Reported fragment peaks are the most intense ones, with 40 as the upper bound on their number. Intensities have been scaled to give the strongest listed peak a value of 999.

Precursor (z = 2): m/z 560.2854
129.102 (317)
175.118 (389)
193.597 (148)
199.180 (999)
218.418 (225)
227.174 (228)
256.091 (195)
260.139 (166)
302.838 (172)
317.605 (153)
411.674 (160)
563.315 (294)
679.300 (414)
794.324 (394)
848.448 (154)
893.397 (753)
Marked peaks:
| m/z | ion |
|---|---|
| 175.118 | y1 |
| 679.300 | y6 |
| 794.324 | y7 |
| 893.397 | y8 |
| 227.174 | b2 |
| 199.180 | a2 |
Ranked matches:
- IIVDNSESSR [0.90]
PTMs: none; Chemical formula: C45H78N14O19; Error: -0.5 ppm; Intensity explained: 62%; Bond coverage: 4 of 9; Precursor neutral mass: 1118.556 Da; Termini: one end was not made by the enzyme

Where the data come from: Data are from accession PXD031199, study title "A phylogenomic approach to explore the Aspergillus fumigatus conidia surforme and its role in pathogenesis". Conditions of this sample: material: conidial surface peptides (trypsin shaving); medium: potato dextrose agar. Protein cleavage by trypsin. MS used: Q Exactive HF.